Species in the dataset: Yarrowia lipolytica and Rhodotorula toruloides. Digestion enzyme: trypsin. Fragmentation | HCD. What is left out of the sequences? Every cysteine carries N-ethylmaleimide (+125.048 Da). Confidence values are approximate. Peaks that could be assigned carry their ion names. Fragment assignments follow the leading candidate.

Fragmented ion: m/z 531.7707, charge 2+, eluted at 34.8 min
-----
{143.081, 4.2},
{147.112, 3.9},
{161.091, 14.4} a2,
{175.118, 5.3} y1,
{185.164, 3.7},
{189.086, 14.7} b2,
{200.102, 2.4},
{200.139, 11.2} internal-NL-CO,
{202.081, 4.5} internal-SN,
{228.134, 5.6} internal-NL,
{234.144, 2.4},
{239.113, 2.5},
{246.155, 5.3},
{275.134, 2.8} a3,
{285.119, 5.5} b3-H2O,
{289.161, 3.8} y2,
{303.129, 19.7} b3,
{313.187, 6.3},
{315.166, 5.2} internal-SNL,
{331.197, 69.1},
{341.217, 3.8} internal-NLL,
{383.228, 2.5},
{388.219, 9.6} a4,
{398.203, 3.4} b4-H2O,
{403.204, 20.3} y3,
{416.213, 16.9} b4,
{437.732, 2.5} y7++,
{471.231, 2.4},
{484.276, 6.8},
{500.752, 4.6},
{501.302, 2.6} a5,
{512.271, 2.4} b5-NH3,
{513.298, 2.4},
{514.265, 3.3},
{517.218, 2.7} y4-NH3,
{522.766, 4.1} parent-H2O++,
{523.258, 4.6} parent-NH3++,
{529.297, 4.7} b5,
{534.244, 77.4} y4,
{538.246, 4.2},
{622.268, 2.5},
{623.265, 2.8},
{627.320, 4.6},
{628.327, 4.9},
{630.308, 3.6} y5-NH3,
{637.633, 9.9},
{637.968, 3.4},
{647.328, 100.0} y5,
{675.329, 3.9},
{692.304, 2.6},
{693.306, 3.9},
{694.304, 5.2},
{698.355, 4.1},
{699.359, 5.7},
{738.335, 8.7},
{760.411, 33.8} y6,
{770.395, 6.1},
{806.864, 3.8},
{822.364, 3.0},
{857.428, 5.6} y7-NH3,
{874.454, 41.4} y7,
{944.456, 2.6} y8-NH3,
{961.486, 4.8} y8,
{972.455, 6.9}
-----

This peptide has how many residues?
9 residues in total.

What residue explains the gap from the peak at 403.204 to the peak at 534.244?
Gap of 131.040 observed, consistent with residue mass 131.040 for methionine (M).

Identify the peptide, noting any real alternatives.
TSNLLMNNR
Conf.: 0.99
Also possible: none in contention
Probably mixed in: RAGDAVGAAQAMEDAR, 3+, precursor 530.25. Ions: y2 at 246.155; b5 at 471.231; b7 at 627.320; y6 at 692.304; b8 at 698.355